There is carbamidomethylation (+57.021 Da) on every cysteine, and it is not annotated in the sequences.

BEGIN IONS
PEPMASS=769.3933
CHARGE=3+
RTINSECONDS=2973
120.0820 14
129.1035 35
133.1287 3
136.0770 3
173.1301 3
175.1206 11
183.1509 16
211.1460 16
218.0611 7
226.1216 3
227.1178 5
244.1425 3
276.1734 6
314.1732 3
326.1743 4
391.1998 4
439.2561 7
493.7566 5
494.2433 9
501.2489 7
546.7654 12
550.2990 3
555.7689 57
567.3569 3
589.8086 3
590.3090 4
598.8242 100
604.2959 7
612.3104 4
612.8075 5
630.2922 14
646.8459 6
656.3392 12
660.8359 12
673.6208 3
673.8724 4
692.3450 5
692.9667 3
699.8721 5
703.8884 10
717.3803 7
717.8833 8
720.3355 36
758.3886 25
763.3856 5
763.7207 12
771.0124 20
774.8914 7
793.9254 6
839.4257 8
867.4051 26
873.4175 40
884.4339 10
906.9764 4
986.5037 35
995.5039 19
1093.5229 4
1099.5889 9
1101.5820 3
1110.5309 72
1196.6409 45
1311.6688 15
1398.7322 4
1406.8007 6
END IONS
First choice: SRYSPEFKDPLIDKEYYR 0.99
PTMs: none
Calculated mass: 2305.1379 Da
Precursor error: +8.7 ppm
Explained intensity: 82%
Bonds covered: 13 of 17
Residues whose order the peaks leave open: S1-R2, Y3-S4, P5-E6
Fragment assignments:
598.82 → y9^2
1110.53 → b9
555.77 → b9^2
1196.64 → y9
873.42 → y6
720.34 → b6
986.50 → y7
867.41 → b7
758.39 → y5
995.50 → b8
183.15 → internal PL-28
211.15 → internal PL
1311.67 → y10
120.08 → immonium F
630.29 → y4
546.77 → b9-18^2
656.34 → y10^2
763.72 → prec-17^3
660.84 → b11^2
175.12 → y1
1099.59 → y8
494.24 → b4
717.88 → b12^2 isotope
717.38 → b12^2
604.30 → b10^2
439.26 → internal DPLI
501.25 → y3
774.89 → b13^2
793.93 → y12^2
276.17 → internal FK
227.12 → b2-17
763.39 → prec-18^3
692.35 → a6
493.76 → y7^2
326.17 → internal DPL
391.20 → internal FKD
590.31 → y9-17^2
906.98 → y14^2
244.14 → b2
567.36 → internal PLIDK
136.08 → immonium Y
550.30 → y8^2

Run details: The origin of the sample is Homo sapiens. Sample conditions: extract: whole proteome; method: triplex SILAC (light/medium/heavy), basic reversed-phase fractionation, Q Exactive; silac mix: light lenalidomide 1 uM, medium lenalidomide 10 uM, heavy DMSO; fraction: 02. Ions fragmented via HCD.